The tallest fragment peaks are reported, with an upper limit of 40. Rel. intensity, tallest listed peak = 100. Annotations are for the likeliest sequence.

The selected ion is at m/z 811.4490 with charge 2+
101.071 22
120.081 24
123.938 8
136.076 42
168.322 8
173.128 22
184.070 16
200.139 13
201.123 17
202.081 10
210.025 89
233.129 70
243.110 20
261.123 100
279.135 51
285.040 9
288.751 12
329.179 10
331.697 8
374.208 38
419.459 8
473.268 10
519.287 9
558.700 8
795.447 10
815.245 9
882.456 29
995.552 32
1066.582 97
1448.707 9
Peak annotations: 519.29 (y5) | 795.45 (y7 +YL) | 882.46 (y8 +S) | 995.55 (y9 +L) | 1066.58 (y10 +A) | 201.12 (b2 +SL) | 329.18 (b3 +Q) | 173.13 (a2) | 101.07 (Q immonium) | 136.08 (Y immonium)
Proposed sequence: SLQNIALSYLSLSGR
Match probability: 99%
Theoretical neutral mass: 1620.8835 Da
Precursor mass error: -0.0 ppm
Explained intensity: 36%
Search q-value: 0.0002
Precursor neutral mass: 1620.883 Da

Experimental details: The peptides result from digestion with trypsin. Recorded on Orbitrap Fusion. Processing: isotope clusters collapsed and converted to charge 1; other peaks left as measured.